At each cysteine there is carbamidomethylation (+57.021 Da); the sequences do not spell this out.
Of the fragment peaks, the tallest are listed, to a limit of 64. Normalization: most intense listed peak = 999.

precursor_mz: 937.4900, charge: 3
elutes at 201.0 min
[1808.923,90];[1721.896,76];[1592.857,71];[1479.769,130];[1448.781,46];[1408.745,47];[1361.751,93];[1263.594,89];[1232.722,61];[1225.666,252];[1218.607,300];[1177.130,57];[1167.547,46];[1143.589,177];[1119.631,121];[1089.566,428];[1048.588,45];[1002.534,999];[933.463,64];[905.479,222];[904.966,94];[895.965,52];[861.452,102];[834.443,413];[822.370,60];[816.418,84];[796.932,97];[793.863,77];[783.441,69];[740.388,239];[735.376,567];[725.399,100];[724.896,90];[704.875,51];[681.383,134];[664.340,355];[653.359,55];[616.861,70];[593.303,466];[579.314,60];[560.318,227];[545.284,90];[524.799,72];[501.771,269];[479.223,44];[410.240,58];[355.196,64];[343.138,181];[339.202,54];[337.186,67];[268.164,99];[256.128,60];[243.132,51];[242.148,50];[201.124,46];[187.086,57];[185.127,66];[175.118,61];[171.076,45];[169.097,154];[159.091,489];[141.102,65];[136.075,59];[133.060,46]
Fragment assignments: {"1002.534": "y10", "735.376": "y7", "159.091": "immonium W", "593.303": "y5", "1089.566": "y11", "834.443": "y8", "664.340": "y6", "1218.607": "y12", "501.771": "y10++", "1225.666": "y24++", "740.388": "b14++", "905.479": "y9", "343.138": "b3-H2O", "1143.589": "b10", "169.097": "internal PA", "1479.769": "b14", "861.452": "b16++", "268.164": "internal PAV", "796.932": "b15++", "904.966": "b17++", "1808.923": "b17", "545.284": "y11++", "1721.896": "b16", "1592.857": "b15", "337.186": "internal PPAA", "185.127": "internal AI", "141.102": "internal PA-CO", "355.196": "internal SPAV", "933.463": "b8", "175.118": "y1", "256.128": "internal SPA", "579.314": "internal PPAAIE", "136.075": "immonium Y", "410.240": "internal PAVAA", "1177.130": "y23++", "339.202": "internal PAVA", "895.965": "b17-H2O++", "243.132": "internal IE", "704.875": "b13++", "242.148": "internal AVA", "1408.745": "b13", "479.223": "y4-NH3"}
Putative IDs: {"SSWPGYVRPLPPAAIESPAVAAPAYSR": 0.99}
Elemental formula: C130H196N34O36
Theoretical neutral mass: 2809.4551 Da
Explained intensity: 81%
Species: Homo sapiens
Measured neutral mass: 2809.448 Da
Residues whose order the peaks leave open: S1-W3, G5-R8, P9-L10, P11-A13, P23-S26

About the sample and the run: Species sampled: Homo sapiens. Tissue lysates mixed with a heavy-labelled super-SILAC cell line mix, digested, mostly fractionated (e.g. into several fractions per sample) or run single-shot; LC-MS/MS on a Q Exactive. The technique used to fragment the peptides was HCD.